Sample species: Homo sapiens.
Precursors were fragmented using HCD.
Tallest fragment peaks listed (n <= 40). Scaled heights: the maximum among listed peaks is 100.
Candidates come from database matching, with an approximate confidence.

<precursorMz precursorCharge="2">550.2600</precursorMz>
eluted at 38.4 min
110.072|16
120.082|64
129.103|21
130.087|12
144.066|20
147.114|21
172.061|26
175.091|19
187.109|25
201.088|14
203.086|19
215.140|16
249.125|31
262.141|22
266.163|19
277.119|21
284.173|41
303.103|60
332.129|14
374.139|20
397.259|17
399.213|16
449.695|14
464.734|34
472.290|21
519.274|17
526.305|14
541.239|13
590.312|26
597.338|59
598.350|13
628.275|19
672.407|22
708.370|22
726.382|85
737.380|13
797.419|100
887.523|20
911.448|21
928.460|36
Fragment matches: 147.114 is y1, 284.173 is y2, 397.259 is y3, 526.305 is y4, 597.338 is y5, 726.382 is y6, 797.419 is y7, 399.213 is y7++, 928.460 is y8, 464.734 is y8++, 172.061 is b1, 303.103 is b2, 374.139 is b3, 129.103 is y1-H2O, 130.087 is y1-NH3, 266.163 is y2-H2O, 708.370 is y6-H2O, 144.066 is a1, 175.091 is int MA-CO, 201.088 is int AE, 203.086 is int MA, 332.129 is int MAE, 110.072 is imm. H
Suggested sequence: (ac)-EMAEAELHK
Est. probability: 0.99
Lower-ranked matches: -
PTMs: acetylation on the N-terminus; Elemental formula: C46H74N12O17S; Monoisotopic mass: 1098.5016 Da; Mass error: +3.5 ppm; Matched intensity: 65%; Stretches of unproven order: none